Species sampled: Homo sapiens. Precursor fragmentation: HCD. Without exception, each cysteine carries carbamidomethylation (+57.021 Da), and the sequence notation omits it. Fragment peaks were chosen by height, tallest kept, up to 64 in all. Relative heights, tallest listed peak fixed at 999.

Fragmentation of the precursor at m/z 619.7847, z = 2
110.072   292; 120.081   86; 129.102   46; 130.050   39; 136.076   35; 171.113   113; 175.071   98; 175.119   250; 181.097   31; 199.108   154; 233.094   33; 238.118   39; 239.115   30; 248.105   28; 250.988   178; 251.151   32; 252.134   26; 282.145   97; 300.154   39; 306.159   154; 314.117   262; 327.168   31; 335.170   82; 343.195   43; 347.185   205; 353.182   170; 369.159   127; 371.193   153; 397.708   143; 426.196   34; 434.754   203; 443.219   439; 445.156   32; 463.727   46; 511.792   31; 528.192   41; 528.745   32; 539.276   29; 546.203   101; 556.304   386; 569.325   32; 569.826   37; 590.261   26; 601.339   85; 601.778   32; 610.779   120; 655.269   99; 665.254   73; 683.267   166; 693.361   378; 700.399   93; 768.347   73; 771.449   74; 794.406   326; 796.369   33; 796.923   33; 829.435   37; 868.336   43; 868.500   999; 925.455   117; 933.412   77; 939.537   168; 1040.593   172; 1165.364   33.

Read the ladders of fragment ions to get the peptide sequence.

Precursor (2+) at m/z 619.7847: neutral mass 1237.555 Da.

From a start of water plus a proton (19.018), the y ions read from the C-terminal end:
y1 175.119: +156.101 = R
y2 306.159: +131.040 = M
y3 443.219: +137.060 = H
y4 556.304: +113.085 = L/I
y5 693.361: +137.057 = H
y6 794.406: +101.045 = T
y7 925.455: +131.049 = M
Subtract the last y ion from the whole peptide (MH+): 313.11 = residues left unassigned

b series | from N-terminus | start H+ (1.007):
b? 314.117: +313.110 = residues left unassigned
b? 445.156: +131.039 = M
b? 546.203: +101.047 = T
b? 683.267: +137.064 = H
b? 933.412: +250.145 = a gap that fits H + L/I (order open)
Gap from the last b ion to MH+ - H2O: 287.14 = a gap that fits M + R, or T + W (order open)

These singly charged ions give only part of the sequence: {313.110}MTHLHMR. I and L are not distinguished.

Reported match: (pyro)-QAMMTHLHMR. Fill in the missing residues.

- (pyro)-QAM: calculated 313.110, observed 313.110
Its calculated mass is 1237.552 Da, and the precursor gives 1237.555.

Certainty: confident, 99%
Identified fragments: 110.072 imm(H) | 175.119 y1 | 233.094 int. MT | 239.115 int. TH | 251.151 int. HL | 306.159 y2 | 314.117 b3 | 347.185 y5++ | 397.708 y6++ | 426.196 y3-NH3 | 443.219 y3 | 445.156 b4 | 528.192 b5-H2O | 528.745 y8++ | 539.276 y4-NH3 | 546.203 b5 | 556.304 y4 | 610.779 prec-H2O++ | 655.269 a6 | 665.254 b6-H2O | 683.267 b6 | 693.361 y5 | 794.406 y6 | 925.455 y7 | 933.412 b8